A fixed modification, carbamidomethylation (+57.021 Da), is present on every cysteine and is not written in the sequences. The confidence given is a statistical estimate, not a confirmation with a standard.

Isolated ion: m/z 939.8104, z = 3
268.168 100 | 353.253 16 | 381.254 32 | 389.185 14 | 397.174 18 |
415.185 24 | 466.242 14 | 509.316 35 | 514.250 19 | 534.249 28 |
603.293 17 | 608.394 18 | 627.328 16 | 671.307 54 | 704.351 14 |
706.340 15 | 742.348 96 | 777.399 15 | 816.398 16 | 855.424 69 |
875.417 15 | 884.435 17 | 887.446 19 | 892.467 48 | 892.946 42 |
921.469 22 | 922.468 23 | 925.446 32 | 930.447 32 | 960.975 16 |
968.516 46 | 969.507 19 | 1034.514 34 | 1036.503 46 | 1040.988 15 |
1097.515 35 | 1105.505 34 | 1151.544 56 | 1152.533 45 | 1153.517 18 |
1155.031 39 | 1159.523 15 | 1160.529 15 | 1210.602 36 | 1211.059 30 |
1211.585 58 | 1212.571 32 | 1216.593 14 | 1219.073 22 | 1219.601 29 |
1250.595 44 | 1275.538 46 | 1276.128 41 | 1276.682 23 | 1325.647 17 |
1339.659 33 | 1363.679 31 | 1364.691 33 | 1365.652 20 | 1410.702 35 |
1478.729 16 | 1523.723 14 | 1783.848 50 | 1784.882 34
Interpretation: PAVLQVECHPYLAQNELIAHCQAR, probability 0.99
Modified residues: only the fixed ones; Elemental formula: C122H193N37O36S2; Theoretical neutral mass: 2816.3850 Da; Precursor mass error: +8.6 ppm; Matched intensity: 42%; Cleavages seen: 15 of 23; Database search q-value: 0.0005; From protein: Aldo-keto reductase family 1 member A1 (AKR1A1, P14550); Measured neutral mass: 2816.409 Da; Order not fixed by the main ion series: P1-V3, P10-L12, N15-E16, C21-R24
Ions assigned:
268.168: b3
353.253: a4
381.254: b4
509.316: b5
534.249: y4
671.307: y5
704.351: b12^2
742.348: y6
855.424: y7
925.446: b16^2
960.975: y16^2
968.516: y8
1034.514: b9
1040.988: y17^2
1105.505: y18^2
1155.031: y19^2
1211.585: y10
1219.073: y20^2
1339.659: y11
1410.702: y12
1478.729: b13

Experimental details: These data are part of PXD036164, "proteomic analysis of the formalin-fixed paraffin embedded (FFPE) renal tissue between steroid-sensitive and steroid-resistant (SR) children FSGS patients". Material from Homo sapiens was analysed. The sample: material: kidney biopsy, formalin-fixed paraffin-embedded; clinical group: focal segmental glomerulosclerosis (children). Protease for the digest: trypsin. Setup: Q Exactive HF, HCD.